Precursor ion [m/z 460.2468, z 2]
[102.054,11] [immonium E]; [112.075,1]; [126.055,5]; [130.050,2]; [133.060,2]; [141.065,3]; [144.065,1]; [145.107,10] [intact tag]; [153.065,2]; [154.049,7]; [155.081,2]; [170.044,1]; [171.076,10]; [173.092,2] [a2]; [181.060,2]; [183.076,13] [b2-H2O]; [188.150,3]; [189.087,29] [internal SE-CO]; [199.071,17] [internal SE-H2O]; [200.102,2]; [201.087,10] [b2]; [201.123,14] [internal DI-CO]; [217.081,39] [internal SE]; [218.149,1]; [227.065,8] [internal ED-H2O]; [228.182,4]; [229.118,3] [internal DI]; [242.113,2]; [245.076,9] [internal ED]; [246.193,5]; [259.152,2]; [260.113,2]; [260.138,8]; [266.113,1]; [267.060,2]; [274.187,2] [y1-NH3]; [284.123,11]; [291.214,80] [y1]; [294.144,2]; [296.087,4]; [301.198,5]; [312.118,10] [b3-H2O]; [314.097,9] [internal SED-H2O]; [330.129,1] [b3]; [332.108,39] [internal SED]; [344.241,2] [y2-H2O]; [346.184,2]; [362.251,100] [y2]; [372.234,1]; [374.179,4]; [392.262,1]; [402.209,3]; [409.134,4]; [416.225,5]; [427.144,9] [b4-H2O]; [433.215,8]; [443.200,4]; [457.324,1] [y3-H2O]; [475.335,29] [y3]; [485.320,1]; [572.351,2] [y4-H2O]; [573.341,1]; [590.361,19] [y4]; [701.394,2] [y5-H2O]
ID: (ac)-ASEDIAK(itraq4) - confident, 99%
Modified residues: acetylation on the N-terminus and an iTRAQ 4-plex tag on K7 | Intensity explained: 79% | Backbone bonds with an ion: 5 of 6 | Protein's organism: Homo sapiens | Measured neutral mass: 918.479 Da | Order not fixed by the main ion series: A1-S2

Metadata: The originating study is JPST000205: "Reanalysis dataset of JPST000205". The sample originates from Homo sapiens. The digest was prepared with trypsin. MS/MS acquired on LTQ Orbitrap Velos.